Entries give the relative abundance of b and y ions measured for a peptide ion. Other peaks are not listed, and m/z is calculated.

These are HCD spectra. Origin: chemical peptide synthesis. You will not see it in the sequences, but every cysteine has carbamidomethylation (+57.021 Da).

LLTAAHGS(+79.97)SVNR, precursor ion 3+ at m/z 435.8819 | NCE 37
145.085(5) [y2²⁺];
175.119(100) [y1];
227.175(29) [b2];
289.162(25) [y2];
388.230(9) [y3];
418.674(79) [y7²⁺];
454.193(19) [y8²⁺];
475.262(34) [y4];
489.711(10) [y9²⁺];
540.235(12) [y10²⁺];
699.282(10) [y6]

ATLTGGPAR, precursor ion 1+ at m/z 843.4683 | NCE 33
175.119(100) [y1];
343.209(24) [y3];
400.230(22) [y4];
457.252(24) [y5];
501.267(20) [b6]

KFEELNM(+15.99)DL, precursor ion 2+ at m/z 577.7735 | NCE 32
132.102(73) [y1];
247.129(79) [y2];
276.171(25) [b2];
394.164(37) [y3];
405.213(67) [b3];
454.713(37) [b7²⁺];
508.207(24) [y4];
534.256(51) [b4];
647.340(90) [b5];
761.383(99) [b6];
908.418(27) [b7];
1023.445(100) [b8]

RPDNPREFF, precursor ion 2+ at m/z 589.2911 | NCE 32
166.086(14) [y1];
254.161(29) [b2];
313.155(14) [y2];
368.696(14) [b6²⁺];
369.188(100) [b3];
433.217(29) [b7²⁺];
483.231(29) [b4];
506.752(14) [b8²⁺];
580.284(57) [b5];
695.351(29) [y5];
809.394(100) [y6];
924.421(29) [y7];
1021.474(57) [y8]

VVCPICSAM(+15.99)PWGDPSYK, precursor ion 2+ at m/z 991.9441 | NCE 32
147.113(4) [y1];
199.144(16) [b2];
310.176(10) [y2];
359.175(28) [b3];
397.208(6) [y3];
494.261(100) [y4];
569.312(2) [b5];
609.288(6) [y5];
666.309(14) [y6];
729.342(1) [b6];
812.860(13) [y14²⁺];
816.374(1) [b7];
852.389(6) [y7];
887.411(2) [b8];
892.876(8) [y15²⁺];
949.441(72) [y8];
1034.447(4) [b9];
1096.477(10) [y9];
1167.514(7) [y10];
1254.546(12) [y11];
1414.577(17) [y12];
1527.661(2) [y13];
1624.713(13) [y14];
1784.744(2) [y15]

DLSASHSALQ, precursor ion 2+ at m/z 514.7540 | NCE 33
147.076(100) [y1];
229.118(31) [b2];
260.160(14) [y2];
316.150(6) [b3];
555.289(6) [y5];
611.278(4) [b6];
642.321(8) [y6];
698.310(8) [b7];
713.358(6) [y7];
769.348(18) [b8];
800.390(29) [y8];
882.432(10) [b9]

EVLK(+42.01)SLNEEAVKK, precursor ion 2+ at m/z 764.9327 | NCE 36
147.113(13) [y1];
229.118(50) [b2];
275.208(38) [y2];
342.202(4) [b3];
374.276(11) [y3];
445.313(21) [y4];
574.356(14) [y5];
594.335(15) [y10²⁺];
650.877(9) [y11²⁺];
703.398(8) [y6];
817.441(29) [y7];
930.525(28) [y8];
1017.557(100) [y9];
1187.663(34) [y10];
1300.747(18) [y11]

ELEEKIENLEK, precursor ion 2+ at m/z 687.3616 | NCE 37
147.113(90) [y1];
243.134(100) [b2];
276.155(50) [y2];
372.177(27) [b3];
389.239(28) [y3];
437.256(12) [y7²⁺];
501.219(9) [b4];
501.777(5) [y8²⁺];
503.282(60) [y4];
566.298(3) [y9²⁺];
614.309(27) [b10²⁺];
622.840(11) [y10²⁺];
629.314(21) [b5];
632.325(85) [y5];
742.398(17) [b6];
745.409(93) [y6];
871.441(13) [b7];
873.504(55) [y7];
985.484(23) [b8];
1002.547(37) [y8];
1098.568(3) [b9];
1131.589(34) [y9]

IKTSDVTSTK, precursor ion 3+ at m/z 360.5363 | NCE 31
147.113(41) [y1];
218.624(6) [y4²⁺];
242.186(16) [b2];
248.160(52) [y2];
273.150(11) [b5²⁺];
335.193(66) [y3];
343.234(5) [b3];
436.240(100) [y4];
483.759(7) [y9²⁺];
535.309(14) [y5];
545.293(52) [b5];
644.361(5) [b6];
650.336(4) [y6];
737.368(7) [y7];
838.415(11) [y8]